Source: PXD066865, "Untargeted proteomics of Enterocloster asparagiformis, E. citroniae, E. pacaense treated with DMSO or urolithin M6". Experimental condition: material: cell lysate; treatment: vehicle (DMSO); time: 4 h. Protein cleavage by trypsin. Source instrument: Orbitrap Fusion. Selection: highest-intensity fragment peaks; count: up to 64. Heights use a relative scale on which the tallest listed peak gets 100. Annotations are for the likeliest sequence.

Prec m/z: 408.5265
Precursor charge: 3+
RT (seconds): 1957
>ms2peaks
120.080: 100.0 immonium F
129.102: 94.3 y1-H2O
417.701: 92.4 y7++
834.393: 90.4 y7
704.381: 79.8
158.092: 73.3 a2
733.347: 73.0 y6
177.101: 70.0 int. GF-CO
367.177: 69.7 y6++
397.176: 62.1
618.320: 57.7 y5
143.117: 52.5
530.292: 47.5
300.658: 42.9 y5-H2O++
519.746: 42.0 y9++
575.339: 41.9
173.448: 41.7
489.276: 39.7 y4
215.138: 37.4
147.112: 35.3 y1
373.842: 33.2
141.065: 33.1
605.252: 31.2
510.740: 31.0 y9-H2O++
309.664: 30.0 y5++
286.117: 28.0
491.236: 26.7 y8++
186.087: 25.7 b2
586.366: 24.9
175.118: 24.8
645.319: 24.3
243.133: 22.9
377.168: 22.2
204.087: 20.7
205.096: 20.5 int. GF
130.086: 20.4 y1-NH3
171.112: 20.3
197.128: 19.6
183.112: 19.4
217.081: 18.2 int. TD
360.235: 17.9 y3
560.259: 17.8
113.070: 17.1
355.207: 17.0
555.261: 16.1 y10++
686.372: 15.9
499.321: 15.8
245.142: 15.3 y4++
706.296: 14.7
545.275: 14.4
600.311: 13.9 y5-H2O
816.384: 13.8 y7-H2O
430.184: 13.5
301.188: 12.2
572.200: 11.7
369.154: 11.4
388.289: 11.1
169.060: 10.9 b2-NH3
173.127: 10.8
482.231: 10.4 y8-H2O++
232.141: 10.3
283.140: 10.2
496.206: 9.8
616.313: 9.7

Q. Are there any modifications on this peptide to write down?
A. No reportable modification.

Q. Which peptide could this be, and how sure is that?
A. NAGFTDEERGK (99%)

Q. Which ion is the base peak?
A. Peak m/z 120.080 -> immonium F: the immonium ion of phenylalanine.

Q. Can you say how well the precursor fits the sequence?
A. The deviation from the calculated m/z of 408.5266 is -0.1 ppm.

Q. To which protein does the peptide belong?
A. Exodeoxyribonuclease-3 (ABID13_001775, A0ABV2FVU2, Enterocloster citroniae), residues 164 to 174 (other genes whose proteins hold it: 3).

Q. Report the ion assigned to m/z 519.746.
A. What appears at m/z 519.746 is y9++, namely the last 9 residues (GFTDEERGK), charge 2+.